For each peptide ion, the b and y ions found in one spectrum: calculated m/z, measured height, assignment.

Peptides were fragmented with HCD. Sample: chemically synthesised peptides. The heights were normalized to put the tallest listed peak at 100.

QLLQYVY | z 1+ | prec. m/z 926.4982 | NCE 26
242.150 79 b_2
355.234 76 b_3
444.213 8 y_3
483.293 73 b_4
572.271 24 y_4
646.356 93 b_5
685.356 8 y_5
745.424 100 b_6

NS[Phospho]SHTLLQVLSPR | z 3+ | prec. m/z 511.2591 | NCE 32
175.119 15 y_1
236.648 2 y_4²⁺
272.172 16 y_2
359.204 49 y_3
360.639 3 b_6²⁺
417.181 4 b_7²⁺
472.288 100 y_4
481.211 8 b_8²⁺
506.139 2 b_4
571.356 82 y_5
607.187 6 b_5
699.415 32 y_6
720.271 20 b_6
812.499 3 y_7
833.355 19 b_7
961.414 15 b_8

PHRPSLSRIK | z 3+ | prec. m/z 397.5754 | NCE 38
147.113 16 y_1
235.119 20 b_2
252.169 2 y_4²⁺
260.197 4 y_2
288.156 2 b_5²⁺
391.220 3 b_3
466.265 2 b_8²⁺
478.804 22 y_8²⁺
503.330 12 y_4
547.333 76 y_9²⁺
616.414 5 y_5
703.446 9 y_6
800.499 100 y_7

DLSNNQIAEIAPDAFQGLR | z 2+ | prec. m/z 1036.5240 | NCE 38
175.119 20 y_1
229.118 14 b_2
288.203 3 y_2
316.150 4 b_3
345.224 11 y_3
430.193 3 b_4
473.283 10 y_4
544.236 12 b_5
620.352 8 y_5
672.295 13 b_6
691.389 100 y_6
785.379 1 b_7
806.416 6 y_7
903.468 83 y_8
974.505 86 y_9
1087.589 42 y_10
1216.632 31 y_11
1287.669 84 y_12
1400.753 23 y_13
1528.812 1 y_14
1642.855 1 y_15

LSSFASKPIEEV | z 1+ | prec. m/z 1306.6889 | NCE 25
288.155 3 b_3
435.224 3 b_4
506.261 28 b_5
586.308 27 y_5
593.293 24 b_6
714.403 32 y_6
721.388 100 b_7
801.435 23 y_7
818.441 8 b_8
872.472 8 y_8
931.525 26 b_9
1019.541 4 y_9
1060.567 27 b_10
1106.573 9 y_10
1189.610 31 b_11

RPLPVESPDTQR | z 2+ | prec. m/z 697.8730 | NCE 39
175.119 50 y_1
254.161 7 b_2
303.178 7 y_2
367.245 11 b_3
404.225 100 y_3
514.754 5 y_9²⁺
519.252 2 y_4
546.788 2 b_10²⁺
563.366 6 b_5
571.296 3 y_10²⁺
616.305 10 y_5
692.409 26 b_6
703.337 24 y_6
779.441 20 b_7
832.380 12 y_7
876.494 3 b_8
931.448 6 y_8
991.521 62 b_9
1028.501 36 y_9
1092.568 6 b_10
1141.585 8 y_10
1220.627 7 b_11
1238.638 30 y_11